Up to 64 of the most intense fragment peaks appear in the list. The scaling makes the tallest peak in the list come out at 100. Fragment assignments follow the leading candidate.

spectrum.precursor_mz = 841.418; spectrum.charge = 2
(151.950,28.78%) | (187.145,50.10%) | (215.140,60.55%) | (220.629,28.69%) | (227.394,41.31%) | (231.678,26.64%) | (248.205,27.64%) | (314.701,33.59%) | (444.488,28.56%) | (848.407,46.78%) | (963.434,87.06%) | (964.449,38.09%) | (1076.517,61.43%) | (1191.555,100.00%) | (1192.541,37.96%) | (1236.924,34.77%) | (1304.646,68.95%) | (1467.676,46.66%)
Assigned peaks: [(848.407, "y8"), (963.434, "y9 +D"), (1076.517, "y10 +I"), (1191.555, "y11 +D"), (1304.646, "y12 +L"), (1467.676, "y13 +Y"), (215.140, "b2 +TL"), (187.145, "a2")]
Top hit: TLYLDIDASSELEGR
Estimated confidence: 0.90
Other contenders: none
Formula: C72H116N18O28 | Cleavages seen: 6 of 14 | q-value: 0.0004 | Protein: DNA-directed RNA polymerase subunit epsilon (rpoY, Q04MU7) | Position in protein: 22-36 | Precursor neutral mass: 1680.821 Da | Order taken from the database: T1-L2, A8-R15

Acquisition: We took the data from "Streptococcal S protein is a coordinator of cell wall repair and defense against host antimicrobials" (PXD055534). Origin (species): Streptococcus pneumoniae D39. Experimental condition: strain: D39; material: cell lysate; medium: C+Y medium; time: exponential phase (OD600 0.2); extract: GFP-Trap pull-down. The enzyme used for digestion was trypsin. Measured on Orbitrap Exploris 480.